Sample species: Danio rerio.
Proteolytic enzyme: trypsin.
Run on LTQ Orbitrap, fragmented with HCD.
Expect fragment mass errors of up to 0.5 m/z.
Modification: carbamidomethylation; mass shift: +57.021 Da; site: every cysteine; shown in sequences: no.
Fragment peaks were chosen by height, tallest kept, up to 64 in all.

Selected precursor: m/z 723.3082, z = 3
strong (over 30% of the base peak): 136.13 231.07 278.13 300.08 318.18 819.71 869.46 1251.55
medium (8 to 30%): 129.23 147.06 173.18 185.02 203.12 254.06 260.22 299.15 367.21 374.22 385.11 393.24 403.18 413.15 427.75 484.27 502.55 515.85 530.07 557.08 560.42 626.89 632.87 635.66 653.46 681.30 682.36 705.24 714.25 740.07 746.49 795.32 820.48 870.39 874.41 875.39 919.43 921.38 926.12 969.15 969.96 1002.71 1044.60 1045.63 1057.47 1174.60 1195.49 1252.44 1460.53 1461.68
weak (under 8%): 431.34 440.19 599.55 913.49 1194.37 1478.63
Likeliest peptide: DDSIVCNIGHFDCEIDMK
Estimated confidence: 0.99
Elemental formula: C89H138N24O33S3
Mass error: +0.3 ppm
Cleavages seen: 12 of 17
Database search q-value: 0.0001
Taxon: Danio rerio
Precursor neutral mass: 2166.903 Da
Order not fixed by the main ion series: N7-I8, F11-D12, C13-I15
Peak identities:
y(14)++ 869.46
y(2) 278.13
b(3)-H2O 300.08
b(2) 231.07
y(13)++ 819.71
y(10) 1251.55
b(3) or y(5)++ 318.18
y(15)++ 926.12
y(1) 147.06
b(4)-H2O 413.15
y(12)++ 740.07
y(10) iso1 1252.44
y(8) 1057.47
a(2) 203.12
y(3) 393.24
y(6) 795.32
y(9) 1194.37
y(12) 1478.63
b(4) 431.34